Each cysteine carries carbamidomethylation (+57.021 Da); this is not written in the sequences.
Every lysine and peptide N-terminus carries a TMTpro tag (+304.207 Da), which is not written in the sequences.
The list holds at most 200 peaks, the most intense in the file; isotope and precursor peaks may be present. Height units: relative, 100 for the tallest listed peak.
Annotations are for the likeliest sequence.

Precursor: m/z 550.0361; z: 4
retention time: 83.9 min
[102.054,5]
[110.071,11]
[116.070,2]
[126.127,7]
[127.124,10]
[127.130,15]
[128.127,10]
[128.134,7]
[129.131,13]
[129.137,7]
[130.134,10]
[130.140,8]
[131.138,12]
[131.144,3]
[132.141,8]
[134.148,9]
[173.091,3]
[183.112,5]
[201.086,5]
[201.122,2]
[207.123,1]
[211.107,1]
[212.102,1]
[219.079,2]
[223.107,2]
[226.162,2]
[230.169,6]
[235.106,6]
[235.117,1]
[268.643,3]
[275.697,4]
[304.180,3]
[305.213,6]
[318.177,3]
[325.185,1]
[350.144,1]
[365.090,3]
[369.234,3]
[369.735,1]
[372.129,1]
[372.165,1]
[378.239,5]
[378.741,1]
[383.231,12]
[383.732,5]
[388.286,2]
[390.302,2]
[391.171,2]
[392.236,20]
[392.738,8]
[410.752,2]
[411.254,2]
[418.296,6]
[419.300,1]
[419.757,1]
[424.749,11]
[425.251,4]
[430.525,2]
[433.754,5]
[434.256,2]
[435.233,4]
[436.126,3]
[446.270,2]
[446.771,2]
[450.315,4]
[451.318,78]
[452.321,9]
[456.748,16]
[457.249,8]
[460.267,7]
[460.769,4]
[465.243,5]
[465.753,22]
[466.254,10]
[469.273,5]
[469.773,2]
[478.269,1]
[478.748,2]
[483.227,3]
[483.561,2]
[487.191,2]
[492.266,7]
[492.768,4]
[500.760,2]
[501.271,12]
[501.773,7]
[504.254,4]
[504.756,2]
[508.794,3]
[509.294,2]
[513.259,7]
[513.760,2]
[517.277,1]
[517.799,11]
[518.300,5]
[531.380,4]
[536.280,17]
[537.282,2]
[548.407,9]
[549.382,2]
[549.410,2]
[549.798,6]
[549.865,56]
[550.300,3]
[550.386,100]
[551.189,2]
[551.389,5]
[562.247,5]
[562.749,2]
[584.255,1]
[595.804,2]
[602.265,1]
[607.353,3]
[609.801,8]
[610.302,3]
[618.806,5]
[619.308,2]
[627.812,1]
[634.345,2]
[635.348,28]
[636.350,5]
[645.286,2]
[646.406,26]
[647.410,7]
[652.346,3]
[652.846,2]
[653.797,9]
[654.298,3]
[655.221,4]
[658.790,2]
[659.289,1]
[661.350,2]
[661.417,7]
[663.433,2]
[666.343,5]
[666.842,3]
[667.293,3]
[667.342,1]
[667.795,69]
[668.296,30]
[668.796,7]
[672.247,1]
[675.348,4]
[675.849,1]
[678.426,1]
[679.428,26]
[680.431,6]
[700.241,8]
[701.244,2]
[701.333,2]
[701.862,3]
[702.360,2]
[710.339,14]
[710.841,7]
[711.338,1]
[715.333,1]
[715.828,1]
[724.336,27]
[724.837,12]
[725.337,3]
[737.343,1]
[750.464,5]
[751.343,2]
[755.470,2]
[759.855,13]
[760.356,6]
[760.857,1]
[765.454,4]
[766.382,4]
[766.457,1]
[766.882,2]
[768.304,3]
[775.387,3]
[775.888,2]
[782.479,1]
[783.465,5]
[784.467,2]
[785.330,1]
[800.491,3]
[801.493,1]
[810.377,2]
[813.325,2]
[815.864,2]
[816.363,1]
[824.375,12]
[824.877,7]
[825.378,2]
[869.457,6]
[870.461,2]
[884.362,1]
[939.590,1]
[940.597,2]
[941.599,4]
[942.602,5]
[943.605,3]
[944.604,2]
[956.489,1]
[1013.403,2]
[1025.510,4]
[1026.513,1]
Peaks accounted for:
102.054	Imm-E
110.071	Imm-H
126.127	reporter ion
127.124	reporter ion
127.130	reporter ion
128.127	reporter ion
128.134	reporter ion
129.131	reporter ion
129.137	reporter ion
130.134	reporter ion
130.140	reporter ion
131.138	reporter ion
131.144	reporter ion
132.141	reporter ion
134.148	reporter ion
173.091	int(AE-CO)
201.086	int(AE)
207.123	int(PH-CO)
212.102	int(PN)
226.162	y1++
235.117	int(PH)
275.697	y2++
305.213	intact tag
325.185	int(PNL)
435.233	b5++
451.318	y1
452.321	y1 iso1
465.243	b1
478.748	b6++
513.259	b7-H3PO4++
513.760	b7-H3PO4++ iso1
536.280	b2
537.282	b2 iso1
562.247	b7++
562.749	b7++ iso1
607.353	a3
618.806	b9-H3PO4++
619.308	b9-H3PO4++ iso1
635.348	b3
636.350	b3 iso1
658.790	b9-H2O++
659.289	b9-H2O++ iso1
661.417	y3-H2O
667.795	b9++
668.296	b9++ iso1
668.796	b9++ iso2
675.348	b10-H3PO4++
675.849	b10-H3PO4++ iso1
679.428	y3
680.431	y3 iso1
700.241	int(PHSS[Phospho]PN)
701.244	int(PHSS[Phospho]PN) iso1
715.333	b10-H2O++
724.336	b10++
724.837	b10++ iso1
725.337	b10++ iso2
750.464	y4
751.343	b11-NH3++
759.855	b11++
760.356	b11++ iso1
760.857	b11++ iso2
775.387	b12-H3PO4++
775.888	b12-H3PO4++ iso1
815.864	b12-NH3++
816.363	b12-NH3++ iso1
824.375	b12++
824.877	b12++ iso1
825.378	b12++ iso2
869.457	b5
870.461	b5 iso1
956.489	b6
1025.510	b7-H3PO4
1026.513	b7-H3PO4 iso1
Matches: {"CAVPHSS[Phospho]PNLAEVK": "90%", "CAVPHS[Phospho]SPNLAEVK": "5%"}
Modified residues: phosphorylation on S7
Elemental formula: C80[13C]14H156N21[15N]4O30PS
Theoretical neutral mass: 2196.1259 Da
Error: -4.8 ppm
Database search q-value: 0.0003
Order not fixed by the main ion series: P4-H5, P8-N9

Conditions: Conditions of this sample: fraction: 1. The digest was prepared with trypsin. Dissociation method: HCD.